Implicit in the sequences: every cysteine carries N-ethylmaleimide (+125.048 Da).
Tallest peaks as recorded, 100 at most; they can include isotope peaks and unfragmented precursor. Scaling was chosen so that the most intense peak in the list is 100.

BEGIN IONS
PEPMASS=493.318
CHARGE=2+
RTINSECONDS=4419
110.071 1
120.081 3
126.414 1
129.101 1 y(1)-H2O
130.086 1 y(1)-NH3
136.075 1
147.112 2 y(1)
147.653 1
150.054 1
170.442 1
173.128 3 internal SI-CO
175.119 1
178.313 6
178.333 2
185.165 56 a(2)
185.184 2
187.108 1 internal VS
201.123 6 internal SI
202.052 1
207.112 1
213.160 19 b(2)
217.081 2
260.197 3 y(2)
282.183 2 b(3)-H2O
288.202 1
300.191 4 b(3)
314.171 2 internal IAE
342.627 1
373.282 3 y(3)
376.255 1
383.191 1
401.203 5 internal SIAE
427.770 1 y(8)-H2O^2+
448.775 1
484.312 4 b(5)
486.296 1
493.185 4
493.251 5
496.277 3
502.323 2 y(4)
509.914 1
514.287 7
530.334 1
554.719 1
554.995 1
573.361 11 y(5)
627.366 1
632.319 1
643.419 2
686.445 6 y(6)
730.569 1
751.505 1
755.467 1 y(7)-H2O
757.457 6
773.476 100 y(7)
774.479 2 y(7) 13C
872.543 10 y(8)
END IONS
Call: LVSIAEIIK, probability 0.99
Modifications: none
Elemental formula: C46H84N10O13
Monoisotopic mass: 984.6219 Da
Share of listed intensity explained: 79%
Bonds covered: 8 of 8
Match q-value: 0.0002

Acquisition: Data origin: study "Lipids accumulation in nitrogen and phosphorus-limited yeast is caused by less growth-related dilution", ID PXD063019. Species listed for the study: Yarrowia lipolytica and Rhodotorula toruloides. Conditions of this sample: strain: IFO0880; material: cells; method: label-free data-dependent acquisition, Orbitrap Fusion Lumos. The peptides come from proteins digested with trypsin. The method of fragmentation was HCD.